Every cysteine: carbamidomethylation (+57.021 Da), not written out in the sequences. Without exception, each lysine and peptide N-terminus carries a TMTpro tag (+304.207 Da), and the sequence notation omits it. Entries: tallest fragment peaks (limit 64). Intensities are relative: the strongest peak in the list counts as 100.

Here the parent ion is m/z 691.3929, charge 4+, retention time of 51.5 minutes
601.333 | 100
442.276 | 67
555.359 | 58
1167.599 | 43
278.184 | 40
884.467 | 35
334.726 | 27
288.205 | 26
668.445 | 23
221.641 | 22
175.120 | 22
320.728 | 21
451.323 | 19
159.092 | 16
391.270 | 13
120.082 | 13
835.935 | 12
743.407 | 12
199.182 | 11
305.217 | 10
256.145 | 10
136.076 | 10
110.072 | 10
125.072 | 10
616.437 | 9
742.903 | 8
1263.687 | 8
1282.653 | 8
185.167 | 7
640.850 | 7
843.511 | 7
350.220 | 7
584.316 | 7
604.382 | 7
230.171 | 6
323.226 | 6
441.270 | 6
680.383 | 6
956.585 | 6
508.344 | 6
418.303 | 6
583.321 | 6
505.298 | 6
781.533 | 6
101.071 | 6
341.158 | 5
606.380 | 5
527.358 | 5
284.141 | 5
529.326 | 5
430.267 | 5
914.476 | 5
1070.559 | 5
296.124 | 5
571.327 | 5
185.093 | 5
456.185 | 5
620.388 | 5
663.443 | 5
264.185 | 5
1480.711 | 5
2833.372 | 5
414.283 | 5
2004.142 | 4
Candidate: HLILVDPWGFPLRPTDPSEIR (99%)
PTMs: only the fixed ones
Calculated monoisotopic mass: 2761.5240 Da
Error: +6.7 ppm
Explained intensity: 67%
Bonds covered: 12 of 20
Source protein: (Lyso)-N-acylphosphatidylethanolamine lipase (Abhd4, Q8VD66)
Taxon: Mus musculus
Precursor neutral mass: 2761.542 Da
Interpreted peaks: y1 = 175.120; y2 = 288.205; y5 = 601.333; y9 = 1070.559; y11(2+) = 640.850; y13(2+) = 742.903; y14(2+) = 835.935; y15(2+) = 884.467; b1 = 442.276; b1(2+) = 221.641; b2 = 555.359; b2(2+) = 278.184; b3 = 668.445; b3(2+) = 334.726; b4 = 781.533; b4(2+) = 391.270; y5-18 = 583.321; y11-17 = 1263.687; a1 = 414.283; a2 = 527.358; internal PS = 185.093; internal PW-28 = 256.145; internal PW = 284.141; internal ILVD = 441.270; Imm-H = 110.072; Imm-F = 120.082; Imm-W = 159.092; cleaved tag = 305.217; y13(2+) 13C = 743.407

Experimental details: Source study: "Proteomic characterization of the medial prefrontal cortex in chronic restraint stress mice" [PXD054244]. This sample is of Mus musculus origin. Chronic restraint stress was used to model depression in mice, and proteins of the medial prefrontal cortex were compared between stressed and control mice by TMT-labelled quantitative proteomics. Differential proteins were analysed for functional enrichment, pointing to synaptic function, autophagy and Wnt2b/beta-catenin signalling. Conditions of this sample: material: medial prefrontal cortex. Digestion of the proteins employed trypsin. The instrument used was Orbitrap Fusion Lumos.